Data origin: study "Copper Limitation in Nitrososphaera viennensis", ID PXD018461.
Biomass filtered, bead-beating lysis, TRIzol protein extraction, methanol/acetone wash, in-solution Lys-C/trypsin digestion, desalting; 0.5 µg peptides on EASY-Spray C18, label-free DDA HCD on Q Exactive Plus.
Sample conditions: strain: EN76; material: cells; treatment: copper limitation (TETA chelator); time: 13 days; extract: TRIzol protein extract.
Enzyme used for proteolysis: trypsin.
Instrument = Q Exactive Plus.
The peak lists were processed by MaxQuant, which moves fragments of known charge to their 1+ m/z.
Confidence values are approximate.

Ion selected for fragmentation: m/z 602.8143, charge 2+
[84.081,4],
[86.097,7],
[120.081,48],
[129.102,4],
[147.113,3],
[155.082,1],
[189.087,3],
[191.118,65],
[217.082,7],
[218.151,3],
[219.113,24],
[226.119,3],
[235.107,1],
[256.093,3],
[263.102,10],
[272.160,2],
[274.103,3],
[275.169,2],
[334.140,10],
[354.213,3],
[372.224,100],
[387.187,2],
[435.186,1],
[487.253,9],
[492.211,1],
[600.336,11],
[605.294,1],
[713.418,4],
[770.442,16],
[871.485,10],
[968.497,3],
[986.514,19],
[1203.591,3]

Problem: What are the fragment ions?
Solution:
* 84.081 = imm K-NH3
* 86.097 = imm L/I
* 120.081 = imm F
* 129.102 = y1-H2O+
* 147.113 = y1+
* 155.082 = int(PG)
* 189.087 = int(DT-CO)
* 191.118 = a2+
* 217.082 = int(DT)
* 218.151 = y2+
* 219.113 = b2+
* 226.119 = int(PGA)
* 235.107 = int(FD-CO)
* 256.093 = int(DTG-H2O)
* 263.102 = int(FD)
* 272.160 = int(TGL)
* 274.103 = int(DTG)
* 275.169 = y3+
* 334.140 = b3+
* 354.213 = y4-H2O+
* 372.224 = y4+
* 387.187 = int(DTGL)
* 435.186 = b4+
* 487.253 = y5+
* 492.211 = b5+
* 600.336 = y6+
* 605.294 = b6+
* 713.418 = y7+
* 770.442 = y8+
* 871.485 = y9+
* 968.497 = y10-H2O+
* 986.514 = y10+

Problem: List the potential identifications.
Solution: AFDTGLIDPGAK, very high, 99%

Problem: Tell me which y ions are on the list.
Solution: y1, y2, y3, y4, y5, y6, y7, y8, y9 and y10.

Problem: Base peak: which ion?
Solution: The identity of the m/z 372.224 peak is y4+: the last 4 residues (PGAK), charge 1+.